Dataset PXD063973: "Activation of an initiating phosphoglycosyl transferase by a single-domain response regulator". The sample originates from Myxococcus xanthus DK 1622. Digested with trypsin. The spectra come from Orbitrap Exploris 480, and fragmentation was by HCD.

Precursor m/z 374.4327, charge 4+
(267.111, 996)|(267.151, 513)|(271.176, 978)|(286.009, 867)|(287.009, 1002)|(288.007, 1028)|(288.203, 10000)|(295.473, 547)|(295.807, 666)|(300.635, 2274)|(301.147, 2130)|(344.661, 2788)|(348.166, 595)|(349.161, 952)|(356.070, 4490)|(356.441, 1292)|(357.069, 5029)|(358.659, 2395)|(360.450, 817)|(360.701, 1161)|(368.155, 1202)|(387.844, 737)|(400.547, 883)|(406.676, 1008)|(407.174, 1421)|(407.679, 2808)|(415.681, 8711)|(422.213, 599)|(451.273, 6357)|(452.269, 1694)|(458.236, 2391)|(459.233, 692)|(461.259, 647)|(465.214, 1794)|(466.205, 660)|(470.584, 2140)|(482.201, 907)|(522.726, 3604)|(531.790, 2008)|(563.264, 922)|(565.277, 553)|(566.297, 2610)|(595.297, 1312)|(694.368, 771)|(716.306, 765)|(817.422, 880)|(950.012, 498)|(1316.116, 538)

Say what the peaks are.
288.20 y2; 451.27 y3; 566.30 y4; 422.21 y10 3+; 368.16 b3; 482.20 b4; 716.31 b6; 358.66 b6 2+; 415.68 b7 2+; 465.21 b8 2+; 522.73 b9 2+; 271.18 y2-NH3; 406.68 b7-H2O 2+; 407.17 b7-NH3 2+; 267.11 internal-EH; 349.16 internal-HNP; 466.21 internal-HNVD

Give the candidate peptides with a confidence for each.
TEHNPHNVDYLR (prob. 99%)

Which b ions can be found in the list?
b3, b4, b6, b7, b8 and b9.